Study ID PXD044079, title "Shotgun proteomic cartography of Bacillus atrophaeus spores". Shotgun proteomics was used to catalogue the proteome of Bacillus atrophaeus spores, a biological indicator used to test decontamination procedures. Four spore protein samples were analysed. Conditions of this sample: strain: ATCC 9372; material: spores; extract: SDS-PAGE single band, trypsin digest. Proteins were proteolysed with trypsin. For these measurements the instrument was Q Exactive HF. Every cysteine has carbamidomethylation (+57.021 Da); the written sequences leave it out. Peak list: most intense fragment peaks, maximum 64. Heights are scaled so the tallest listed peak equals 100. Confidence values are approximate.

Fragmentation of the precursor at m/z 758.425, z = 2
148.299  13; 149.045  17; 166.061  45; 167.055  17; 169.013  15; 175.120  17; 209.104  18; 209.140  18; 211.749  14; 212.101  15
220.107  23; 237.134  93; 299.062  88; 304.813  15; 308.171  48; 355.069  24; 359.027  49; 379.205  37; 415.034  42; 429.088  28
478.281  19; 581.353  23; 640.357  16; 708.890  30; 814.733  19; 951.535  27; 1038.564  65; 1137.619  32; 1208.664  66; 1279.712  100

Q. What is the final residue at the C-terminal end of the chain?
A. R, that is, arginine.

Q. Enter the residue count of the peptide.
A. 15 residues in total.

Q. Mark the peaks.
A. 175.120 [y1]; 581.353 [y5]; 951.535 [y9]; 1038.564 [y10]; 1137.619 [y11]; 1208.664 [y12]; 1279.712 [y13]; 640.357 [y13++]; 708.890 [y14++]; 237.134 [b2]; 308.171 [b3]; 379.205 [b4]; 478.281 [b5]; 209.140 [a2]; 209.104 [internal HA]

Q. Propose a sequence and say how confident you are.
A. VHAAVSAAVEHVAVR, probability 99%

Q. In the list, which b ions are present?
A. b2, b3, b4 and b5.